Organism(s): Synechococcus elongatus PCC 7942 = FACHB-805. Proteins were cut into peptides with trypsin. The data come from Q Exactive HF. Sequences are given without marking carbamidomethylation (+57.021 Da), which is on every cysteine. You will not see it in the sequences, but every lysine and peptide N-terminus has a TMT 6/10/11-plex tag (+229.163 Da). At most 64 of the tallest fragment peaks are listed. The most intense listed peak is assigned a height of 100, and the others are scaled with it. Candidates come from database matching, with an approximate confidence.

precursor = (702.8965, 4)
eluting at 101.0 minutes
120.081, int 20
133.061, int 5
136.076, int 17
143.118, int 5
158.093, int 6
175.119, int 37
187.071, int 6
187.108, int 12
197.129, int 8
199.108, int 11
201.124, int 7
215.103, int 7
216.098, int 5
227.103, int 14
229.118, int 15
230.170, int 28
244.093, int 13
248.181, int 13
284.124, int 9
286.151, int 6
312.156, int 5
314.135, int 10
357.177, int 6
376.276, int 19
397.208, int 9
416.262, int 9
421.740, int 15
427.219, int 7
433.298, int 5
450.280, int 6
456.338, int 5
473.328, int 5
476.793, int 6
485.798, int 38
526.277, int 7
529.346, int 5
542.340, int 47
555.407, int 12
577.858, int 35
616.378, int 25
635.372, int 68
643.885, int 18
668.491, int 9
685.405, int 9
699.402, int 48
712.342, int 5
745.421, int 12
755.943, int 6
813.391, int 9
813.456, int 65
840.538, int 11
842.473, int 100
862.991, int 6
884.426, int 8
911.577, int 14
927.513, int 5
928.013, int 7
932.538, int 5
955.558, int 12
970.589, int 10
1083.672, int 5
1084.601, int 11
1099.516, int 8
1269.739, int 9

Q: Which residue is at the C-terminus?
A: Arginine, written R.

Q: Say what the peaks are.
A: 175.119 -> y1, 416.262 -> y3, 529.346 -> y4, 616.378 -> y5, 745.421 -> y6, 842.473 -> y7, 421.740 -> y7++, 955.558 -> y8, 1084.601 -> y9, 450.280 -> b6++, 970.589 -> b7, 485.798 -> b7++, 1083.672 -> b8, 542.340 -> b8++, 577.858 -> b9++, 1269.739 -> b10, 635.372 -> b10++, 699.402 -> b11++, 755.943 -> b12++, 813.456 -> b13++, 862.991 -> b14++, 927.513 -> b15++, 158.093 -> y1-NH3, 286.151 -> y2-NH3, 476.793 -> b7-H2O++, 187.071 -> int. DA, 187.108 -> int. DV-CO, 199.108 -> int. PE-CO, 201.124 -> int. SL, 215.103 -> int. DV, 216.098 -> int. DQ-CO, 227.103 -> int. PE, 229.118 -> int. LD, 244.093 -> int. DQ, 314.135 -> int. PES, 357.177 -> int. DQL, 427.219 -> int. IPES, 230.170 -> intact tag, 928.013 -> b15++ 13C

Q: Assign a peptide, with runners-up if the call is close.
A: RDAILTALADQLDVEIPESLLQR - near certain, 99%

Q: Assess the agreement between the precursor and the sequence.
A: Computed m/z 702.8972, giving -0.9 ppm error.